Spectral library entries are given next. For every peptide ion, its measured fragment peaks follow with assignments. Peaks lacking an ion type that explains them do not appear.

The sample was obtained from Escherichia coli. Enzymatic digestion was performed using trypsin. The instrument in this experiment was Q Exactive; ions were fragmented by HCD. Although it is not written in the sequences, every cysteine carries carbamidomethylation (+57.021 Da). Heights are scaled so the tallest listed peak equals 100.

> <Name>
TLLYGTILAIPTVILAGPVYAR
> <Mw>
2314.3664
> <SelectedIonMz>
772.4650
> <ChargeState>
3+
mz	relative abundance [%]	ion
136.08	18	immonium Y
171.11	8	PT-CO internal
175.12	15	y1
181.10	23	PT-H2O internal
185.13	8	LA internal
185.16	18	VI-CO internal
187.14	37	a2
199.11	13	PT internal
199.18	8	LL-CO internal
201.12	8	TV internal
213.16	13	VI internal
215.14	48	b2
227.18	9	LL internal
254.15	8	GPV internal
280.17	20	PTV-H2O internal
282.18	12	AIP internal
298.18	15	PTV internal
298.21	7	ILA internal
314.21	9	TVI internal
325.19	8	AGPV internal
328.22	22	b3
392.19	6	y3-NH3
395.27	11	LAIP internal
411.26	12	IPTV internal
417.22	6	GPVY internal
524.35	6	PTVIL internal
595.39	7	PTVILA internal
605.34	34	y5
631.34	7	b6-H2O
662.36	100	y6
733.40	75	y7
744.43	10	b7-H2O
762.44	6	b7
846.48	39	y8
928.55	15	b9-H2O
946.56	11	b9
959.57	26	y9
1041.64	8	b10-H2O
1059.64	11	b10
1256.74	29	y12
P(correct): 99%

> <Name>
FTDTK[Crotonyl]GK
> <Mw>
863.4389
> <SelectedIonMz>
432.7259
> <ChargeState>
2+
mz	relative abundance [%]	ion
120.08	100	immonium F
129.10	13	y1-H2O
130.09	5	y1-NH3
147.11	6	y1
187.11	1	y2-NH3
204.13	9	y2
217.08	3	TD internal
221.13	18	a2
231.11	3	b2-H2O
249.12	5	b2
254.15	2	K[Crotonyl]G internal
298.18	1	TK[Crotonyl] internal
395.19	1	DTK[Crotonyl]-H2O internal
400.26	12	y3
413.20	3	DTK[Crotonyl] internal
501.30	14	y4
598.32	3	y5-H2O
616.33	21	y5
699.37	1	y6-H2O
717.38	18	y6
P(correct): 99%

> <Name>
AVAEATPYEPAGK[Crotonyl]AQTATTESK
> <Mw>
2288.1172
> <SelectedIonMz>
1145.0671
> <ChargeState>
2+
mz	relative abundance [%]	ion
143.12	13	a2
155.08	6	AT-H2O internal
171.11	29	b2
173.09	16	AT internal
201.09	31	AE internal
226.12	8	PAG internal
233.13	16	PY-CO internal
234.15	19	y2
242.15	25	b3
261.12	20	PY internal
272.12	41	AEA internal
284.12	12	EAT-H2O internal
300.15	8	VAE internal
302.13	7	EAT internal
325.19	9	AGK[Crotonyl] internal
343.20	17	a4
345.18	6	y3-H2O
353.18	7	b4-H2O
355.16	21	EPAG internal
362.17	8	TPY internal
363.19	7	y3
371.19	27	b4
373.17	16	AEAT internal
390.17	40	PYE internal
414.23	14	a5
422.24	9	PAGK[Crotonyl] internal
442.23	18	b5
464.24	16	y4
491.21	11	TPYE internal
493.28	9	PAGK[Crotonyl]A internal
515.28	10	a6
525.27	29	b6-H2O
543.28	26	b6
565.28	16	y5
621.34	8	PAGK[Crotonyl]AQ internal
636.32	13	y6
679.35	17	y13++
737.37	20	y7
865.43	19	y8
873.93	19	y16++
914.43	8	b9-H2O
936.46	31	y9
1189.61	18	y11
1339.69	8	y13-H2O
1357.70	100	y13
1486.75	13	y14
1746.86	59	y16
P(correct): 99%